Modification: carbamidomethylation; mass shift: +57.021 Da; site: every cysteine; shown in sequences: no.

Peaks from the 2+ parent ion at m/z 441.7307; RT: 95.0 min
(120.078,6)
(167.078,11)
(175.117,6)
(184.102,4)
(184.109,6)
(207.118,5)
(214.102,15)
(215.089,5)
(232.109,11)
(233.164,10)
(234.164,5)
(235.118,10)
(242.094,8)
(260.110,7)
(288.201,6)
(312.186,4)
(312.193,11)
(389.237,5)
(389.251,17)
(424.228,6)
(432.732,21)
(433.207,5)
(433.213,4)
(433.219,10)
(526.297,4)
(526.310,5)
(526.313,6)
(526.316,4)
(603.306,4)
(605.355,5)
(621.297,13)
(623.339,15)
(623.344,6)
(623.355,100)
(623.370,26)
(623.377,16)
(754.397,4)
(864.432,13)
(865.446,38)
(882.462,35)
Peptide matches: {"QMPHTLR": 0.99}
PTMs: none
Chemical formula: C37H63N13O10S
Calculated mass: 881.4542 Da
Protein match: Glutamine synthetase (glnA, P94845)
Organism: Helicobacter pylori
Precursor neutral mass: 881.447 Da
Residues whose order the peaks leave open: none
Peak assignments:
(120.078,6) ?
(167.078,11) ?
(175.117,6) y1
(184.102,4) ?
(184.109,6) ?
(207.118,5) ?
(214.102,15) ?
(215.089,5) ?
(232.109,11) a2
(233.164,10) ?
(234.164,5) ?
(235.118,10) internal PH
(242.094,8) b2-H2O
(260.110,7) b2
(288.201,6) y2
(312.186,4) y5++
(312.193,11) ?
(389.237,5) ?
(389.251,17) y3
(424.228,6) ?
(432.732,21) prec-H2O++
(433.207,5) ?
(433.213,4) ?
(433.219,10) prec-NH3++
(526.297,4) ?
(526.310,5) y4
(526.313,6) ?
(526.316,4) ?
(603.306,4) ?
(605.355,5) y5-H2O
(621.297,13) ?
(623.339,15) ?
(623.344,6) ?
(623.355,100) y5
(623.370,26) ?
(623.377,16) ?
(754.397,4) y6
(864.432,13) ?
(865.446,38) ?
(882.462,35) prec

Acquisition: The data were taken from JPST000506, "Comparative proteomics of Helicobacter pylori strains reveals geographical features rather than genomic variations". Sample details: organism: Helicobacter pylori. The proteins were cleaved with trypsin.